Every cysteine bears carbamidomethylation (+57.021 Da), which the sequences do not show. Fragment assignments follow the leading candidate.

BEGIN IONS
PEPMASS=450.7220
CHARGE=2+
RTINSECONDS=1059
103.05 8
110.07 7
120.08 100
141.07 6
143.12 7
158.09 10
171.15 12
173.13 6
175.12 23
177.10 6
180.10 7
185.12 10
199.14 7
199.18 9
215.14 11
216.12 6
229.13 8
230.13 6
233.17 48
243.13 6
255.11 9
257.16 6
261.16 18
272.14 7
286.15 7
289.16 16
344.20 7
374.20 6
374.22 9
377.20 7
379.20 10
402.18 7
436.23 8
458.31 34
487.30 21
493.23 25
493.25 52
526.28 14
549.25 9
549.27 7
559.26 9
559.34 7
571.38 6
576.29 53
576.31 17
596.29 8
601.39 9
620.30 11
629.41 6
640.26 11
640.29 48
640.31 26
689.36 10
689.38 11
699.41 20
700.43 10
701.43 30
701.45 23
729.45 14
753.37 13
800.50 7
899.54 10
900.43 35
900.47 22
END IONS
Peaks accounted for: imm(F) at 120.08; y1-NH3 at 158.09; y1 at 175.12; a2 at 233.17; b2 at 261.16; y2-NH3 at 272.14; y2 at 289.16; b3-CH4SO at 344.20; y6++ at 377.20; y3 at 436.23; y4 at 493.25; y5-CH4SO at 576.29; y5 at 640.29; y6 at 753.37; parent at 900.43
Best match: FLM(+15.99)GFNR, 99%
Mods: oxidation on M3 | Monoisotopic mass: 899.4324 Da | Error: -3.2 ppm | Share of listed intensity explained: 45% | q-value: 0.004 | Precursor neutral mass: 899.429 Da | Order not fixed by the main ion series: none

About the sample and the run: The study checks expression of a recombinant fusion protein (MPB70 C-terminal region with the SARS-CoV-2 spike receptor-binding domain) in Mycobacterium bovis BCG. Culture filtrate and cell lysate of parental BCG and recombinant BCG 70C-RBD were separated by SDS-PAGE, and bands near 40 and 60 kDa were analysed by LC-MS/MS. Experimental condition: organism: Mycobacterium bovis BCG; medium: Sauton medium; extract: SDS-PAGE gel band, in-gel trypsin digest. Protease: trypsin. The instrument used was TripleTOF 5600.